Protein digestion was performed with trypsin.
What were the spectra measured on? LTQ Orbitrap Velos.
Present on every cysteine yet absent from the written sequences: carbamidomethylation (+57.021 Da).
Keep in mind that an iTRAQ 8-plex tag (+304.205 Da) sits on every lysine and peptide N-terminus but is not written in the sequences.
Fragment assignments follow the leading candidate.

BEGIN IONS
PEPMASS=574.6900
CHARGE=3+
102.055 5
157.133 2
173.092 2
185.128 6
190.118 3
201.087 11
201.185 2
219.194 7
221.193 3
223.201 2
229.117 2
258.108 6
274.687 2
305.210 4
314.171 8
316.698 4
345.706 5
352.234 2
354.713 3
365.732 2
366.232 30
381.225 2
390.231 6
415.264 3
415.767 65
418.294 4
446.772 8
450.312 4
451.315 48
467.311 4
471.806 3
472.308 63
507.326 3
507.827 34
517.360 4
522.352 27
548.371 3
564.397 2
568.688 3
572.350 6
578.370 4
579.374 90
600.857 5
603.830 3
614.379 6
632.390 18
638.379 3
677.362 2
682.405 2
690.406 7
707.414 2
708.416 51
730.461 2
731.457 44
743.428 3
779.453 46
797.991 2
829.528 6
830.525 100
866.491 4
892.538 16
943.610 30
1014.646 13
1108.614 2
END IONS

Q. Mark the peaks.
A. imm(E) 102.055, internal LA-CO 157.133, internal AE-CO 173.092, internal LA 185.128, internal AE 201.087, internal AEG 258.108, whole tag 305.210, internal VDV 314.171, y4-H2O^2 345.706, y4^2 354.713, y5-H2O^2 381.225, y5^2 390.231, b1 418.294, y6^2 446.772, y1 451.315, b2 517.360, y2 522.352, p-H2O^3 568.688, y3 579.374, b3-H2O 614.379, b3 632.390, y4-H2O 690.406, y4 708.416, b4 731.457, y5 779.453, b5 830.525, y6 892.538, b6 943.610, b7 1014.646

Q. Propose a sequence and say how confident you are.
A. {"LVDVVLAEGAK": 0.99}

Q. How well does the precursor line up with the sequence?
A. The error is -3.9 ppm relative to the theoretical m/z of 574.6922.

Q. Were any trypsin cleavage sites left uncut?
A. None were missed.

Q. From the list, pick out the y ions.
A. y1, y2, y3, y4, y5 and y6.

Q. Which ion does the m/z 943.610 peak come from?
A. Identity of m/z 943.610: b6 - the first 6 residues (LVDVVL), charge 1+.